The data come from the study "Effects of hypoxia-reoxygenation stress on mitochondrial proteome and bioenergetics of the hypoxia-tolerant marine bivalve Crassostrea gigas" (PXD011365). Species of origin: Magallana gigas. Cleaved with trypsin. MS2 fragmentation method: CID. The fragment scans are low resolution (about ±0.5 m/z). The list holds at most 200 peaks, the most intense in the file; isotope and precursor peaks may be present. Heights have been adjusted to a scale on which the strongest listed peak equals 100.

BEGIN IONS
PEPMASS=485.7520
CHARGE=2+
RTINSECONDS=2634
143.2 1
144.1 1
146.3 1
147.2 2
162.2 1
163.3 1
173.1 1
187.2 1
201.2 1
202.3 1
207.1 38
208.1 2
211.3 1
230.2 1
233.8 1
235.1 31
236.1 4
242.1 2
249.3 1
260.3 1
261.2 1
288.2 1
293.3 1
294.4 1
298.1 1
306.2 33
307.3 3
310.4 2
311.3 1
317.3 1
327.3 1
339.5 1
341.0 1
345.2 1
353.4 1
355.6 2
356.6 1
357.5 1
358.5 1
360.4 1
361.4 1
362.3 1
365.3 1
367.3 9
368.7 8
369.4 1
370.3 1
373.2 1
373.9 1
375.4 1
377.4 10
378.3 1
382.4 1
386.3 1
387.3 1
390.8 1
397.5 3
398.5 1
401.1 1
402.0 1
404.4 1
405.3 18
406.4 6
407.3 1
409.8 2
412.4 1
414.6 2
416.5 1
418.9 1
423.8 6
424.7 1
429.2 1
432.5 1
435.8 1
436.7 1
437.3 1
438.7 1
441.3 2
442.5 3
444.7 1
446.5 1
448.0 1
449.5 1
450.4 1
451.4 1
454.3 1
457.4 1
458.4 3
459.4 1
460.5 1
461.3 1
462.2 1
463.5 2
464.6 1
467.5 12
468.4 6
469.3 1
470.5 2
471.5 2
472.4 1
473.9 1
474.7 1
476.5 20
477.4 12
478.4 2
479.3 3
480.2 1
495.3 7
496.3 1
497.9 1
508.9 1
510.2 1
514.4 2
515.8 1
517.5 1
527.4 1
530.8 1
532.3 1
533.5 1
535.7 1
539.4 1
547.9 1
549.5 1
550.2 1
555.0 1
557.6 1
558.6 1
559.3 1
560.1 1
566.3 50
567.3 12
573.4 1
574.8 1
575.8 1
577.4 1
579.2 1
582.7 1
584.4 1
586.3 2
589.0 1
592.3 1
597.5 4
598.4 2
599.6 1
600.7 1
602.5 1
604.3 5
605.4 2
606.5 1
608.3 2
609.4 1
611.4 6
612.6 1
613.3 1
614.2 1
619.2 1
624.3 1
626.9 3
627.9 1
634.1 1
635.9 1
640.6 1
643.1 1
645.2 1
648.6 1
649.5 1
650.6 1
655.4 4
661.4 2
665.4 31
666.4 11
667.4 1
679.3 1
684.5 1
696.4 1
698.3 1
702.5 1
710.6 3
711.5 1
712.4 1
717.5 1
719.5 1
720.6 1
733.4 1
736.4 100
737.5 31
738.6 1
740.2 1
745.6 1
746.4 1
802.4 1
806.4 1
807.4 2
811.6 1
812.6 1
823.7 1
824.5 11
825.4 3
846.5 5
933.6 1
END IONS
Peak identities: 367.3 = y(3), 495.3 = y(4), 566.3 = y(5), 665.4 = y(6), 736.4 = y(7), 368.7 = y(7) 2+, 442.5 = y(8) 2+, 235.1 = b(2), 306.2 = b(3), 405.3 = b(4), 604.3 = b(6), 661.4 = b(7), 824.5 = b(8), 458.4 = b(5)-H2O, 586.3 = b(6)-H2O, 207.1 = a(2), 377.4 = a(4), 406.4 = b(4) isotope, 459.4 = b(5)-H2O isotope, 496.3 = y(4) isotope, 567.3 = y(5) isotope, 605.4 = b(6) isotope, 666.4 = y(6) isotope, 737.5 = y(7) isotope, 825.4 = b(8) isotope
Top hit: SFAVAQGYK
P(correct): 99%
Formula: C45H67N11O13 | Precursor mass error: -2.6 ppm | Intensity explained: 67% | Backbone bonds with an ion: 8 of 8 | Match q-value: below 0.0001